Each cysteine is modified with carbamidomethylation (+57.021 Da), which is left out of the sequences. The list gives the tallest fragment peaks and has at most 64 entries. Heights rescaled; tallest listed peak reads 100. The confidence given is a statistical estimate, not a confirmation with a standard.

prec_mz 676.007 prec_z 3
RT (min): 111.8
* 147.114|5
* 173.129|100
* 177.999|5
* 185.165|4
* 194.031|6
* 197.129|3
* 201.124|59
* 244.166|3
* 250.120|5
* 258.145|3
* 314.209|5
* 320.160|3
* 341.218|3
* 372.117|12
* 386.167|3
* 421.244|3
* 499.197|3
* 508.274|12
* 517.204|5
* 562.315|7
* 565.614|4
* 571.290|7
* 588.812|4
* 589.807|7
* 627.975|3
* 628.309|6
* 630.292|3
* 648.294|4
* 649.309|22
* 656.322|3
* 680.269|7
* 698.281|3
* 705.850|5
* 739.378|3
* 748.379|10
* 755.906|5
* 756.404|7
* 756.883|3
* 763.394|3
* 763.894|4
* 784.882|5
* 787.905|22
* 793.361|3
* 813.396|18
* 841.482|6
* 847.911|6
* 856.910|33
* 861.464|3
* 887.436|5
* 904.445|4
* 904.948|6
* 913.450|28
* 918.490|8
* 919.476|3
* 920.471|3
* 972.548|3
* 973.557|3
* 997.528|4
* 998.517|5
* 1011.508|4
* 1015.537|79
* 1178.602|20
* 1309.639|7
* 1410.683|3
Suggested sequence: TVLSGGTTMYPGIADRMQK 50%; or TVLSGGTTMYPGLADRMQK 50%
The sequence fits with Ile and with Leu.
Peak identities, taking the likeliest candidate: a2 173.129 | y9 1015.537 | b2 201.124 | y16++ 856.910 | y17++ 913.450 | y10 1178.602 | y15++ 813.396 | y9++ 508.274 | y6 748.379 | y8 918.490 | y4 562.315 | y11 1309.639 | y10++ 589.807 | y17-NH3++ 904.948 | y16-H2O++ 847.911 | y9-NH3 998.517 | y12++ 705.850 | b3 314.209 | y14++ 784.882 | y1 147.114 | y17-H2O++ 904.445 | y9-H2O 997.528 | y2-NH3 258.145 | y12 1410.683 | y7 861.464

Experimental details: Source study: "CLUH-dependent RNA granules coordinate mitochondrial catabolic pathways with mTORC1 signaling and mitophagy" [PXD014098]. Sampled organism(s): Mus musculus. Sample conditions: material: primary hepatocytes; genotype: liver-specific Cluh knockout. Proteins were cut into peptides with trypsin. Run on Q Exactive, fragmented with HCD.